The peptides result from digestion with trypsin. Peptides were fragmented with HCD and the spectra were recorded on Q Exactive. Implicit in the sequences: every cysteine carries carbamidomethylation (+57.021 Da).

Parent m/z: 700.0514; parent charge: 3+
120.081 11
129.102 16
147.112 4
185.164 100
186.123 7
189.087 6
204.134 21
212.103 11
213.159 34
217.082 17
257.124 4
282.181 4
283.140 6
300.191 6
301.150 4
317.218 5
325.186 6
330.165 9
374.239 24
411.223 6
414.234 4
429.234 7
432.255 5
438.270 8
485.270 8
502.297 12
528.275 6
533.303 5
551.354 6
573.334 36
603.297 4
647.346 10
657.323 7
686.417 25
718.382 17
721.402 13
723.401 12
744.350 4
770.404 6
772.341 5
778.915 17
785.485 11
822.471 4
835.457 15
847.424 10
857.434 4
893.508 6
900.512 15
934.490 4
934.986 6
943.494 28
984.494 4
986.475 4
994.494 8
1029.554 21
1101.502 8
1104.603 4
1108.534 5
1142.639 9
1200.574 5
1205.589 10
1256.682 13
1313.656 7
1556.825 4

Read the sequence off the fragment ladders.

Neutral precursor mass: 2097.132 Da, from m/z 700.0514 at charge 3+.

y series, reading in from the C-terminus, initial value water plus a proton (19.018):
y1 147.112: +128.094 = K
y2 204.134: +57.022 = G
y3 317.218: +113.084 = L/I
y4 374.239: +57.021 = G
y5 502.297: +128.058 = Q
y6 573.334: +71.037 = A
y7 686.417: +113.083 = L/I
y8 785.485: +99.068 = V
y9 900.512: +115.027 = D
y10 1029.554: +129.042 = E
y11 1142.639: +113.085 = L/I
y12 1256.682: +114.043 = N
y 1556.825: +300.143 = an unresolved gap
Step from the last y ion to MH+: 541.31 = an unresolved gap

Stepping through the b ions from the N-terminus, beginning from a proton (1.007):
b2 213.159: +212.152 = a gap that could be L/I + V
b3 300.191: +87.032 = S
b4 429.234: +129.043 = E
b 1313.656: +884.422 = an unresolved gap

b 429.234 plus y 1556.825 differs from the neutral mass plus two protons by 113.09 = L/I

These singly charged ions give only part of the sequence: <212.152>SEL<300.143>NLEDVLAQGLGK. L = Leu or Ile.

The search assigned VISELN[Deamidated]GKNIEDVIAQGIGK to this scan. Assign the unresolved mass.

- VI: calculated 212.152, observed 212.152
- N[Deamidated]GK: calculated 300.143, observed 300.143
Total: 2097.132 Da calculated, 2097.132 Da from the precursor.

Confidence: almost certain
Annotation: 147.112 y1, 204.134 y2, 317.218 y3, 374.239 y4, 502.297 y5, 573.334 y6, 686.417 y7, 785.485 y8, 900.512 y9, 1029.554 y10, 1142.639 y11, 1256.682 y12, 721.402 y14++, 1556.825 y15, 778.915 y15++, 835.457 y16++, 943.494 y18++, 213.159 b2, 300.191 b3, 429.234 b4, 1313.656 b12, 129.102 y1-H2O, 186.123 y2-H2O, 485.270 y5-NH3, 770.404 y15-NH3++, 934.490 y18-H2O++, 934.986 y18-NH3++, 282.181 b3-H2O, 411.223 b4-H2O, 185.164 a2, 189.087 SE-CO internal, 217.082 SE internal, 257.124 AQG internal, 301.150 N[Deamidated]GK internal, 330.165 ISE internal, 414.234 LN[Deamidated]GK internal